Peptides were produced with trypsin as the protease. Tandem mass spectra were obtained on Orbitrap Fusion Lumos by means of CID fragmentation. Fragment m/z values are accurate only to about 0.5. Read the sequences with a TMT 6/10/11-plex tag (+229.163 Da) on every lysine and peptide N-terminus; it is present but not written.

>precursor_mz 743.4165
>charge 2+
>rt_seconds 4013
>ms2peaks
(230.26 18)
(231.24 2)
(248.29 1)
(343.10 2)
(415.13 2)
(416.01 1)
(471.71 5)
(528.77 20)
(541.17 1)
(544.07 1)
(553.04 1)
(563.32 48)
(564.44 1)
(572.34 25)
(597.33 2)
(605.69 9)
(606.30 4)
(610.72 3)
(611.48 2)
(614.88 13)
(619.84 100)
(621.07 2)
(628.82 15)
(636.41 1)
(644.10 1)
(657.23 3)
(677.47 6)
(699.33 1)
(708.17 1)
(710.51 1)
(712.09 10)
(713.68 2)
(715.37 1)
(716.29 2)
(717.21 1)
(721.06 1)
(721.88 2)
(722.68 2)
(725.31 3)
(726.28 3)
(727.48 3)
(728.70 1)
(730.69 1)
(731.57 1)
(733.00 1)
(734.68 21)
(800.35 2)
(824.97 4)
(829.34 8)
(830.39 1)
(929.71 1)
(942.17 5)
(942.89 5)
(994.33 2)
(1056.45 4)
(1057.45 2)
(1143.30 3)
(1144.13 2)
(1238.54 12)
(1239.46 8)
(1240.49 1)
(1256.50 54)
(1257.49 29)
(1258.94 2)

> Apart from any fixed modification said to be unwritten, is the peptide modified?
None.

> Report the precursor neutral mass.
1484.818 Da; that is (m/z − 1.00728) times 2.

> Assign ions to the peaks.
mz,ion
230.26,y2 +PN
343.10,y3 +L
657.23,y6 +INS
716.29,b4
829.34,b5 +I
415.13,b5^2+
471.71,b6^2+ +I
1056.45,b7 +N
528.77,b7^2+
1143.30,b8 +S
572.34,b8^2+
1256.50,b9 +L
628.82,b9^2+
677.47,b10^2+ +P
563.32,b8-H2O^2+
1238.54,b9-H2O
619.84,b9-H2O^2+
717.21,b4 isotope
830.39,b5 isotope
1057.45,b7 isotope
1144.13,b8 isotope
1257.49,b9 isotope

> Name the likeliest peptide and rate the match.
VSHYIINSLPN [near certain, 99%]

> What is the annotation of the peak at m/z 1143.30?
The signal at m/z 1143.30 corresponds to b8, namely the first 8 residues (VSHYIINS), charge 1+.

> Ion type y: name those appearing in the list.
y2, y3 and y6.

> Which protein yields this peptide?
Crk-like protein (CRKL, P46109), residues 58 to 68.

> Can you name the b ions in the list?
b4, b5, b6, b7, b8, b9 and b10.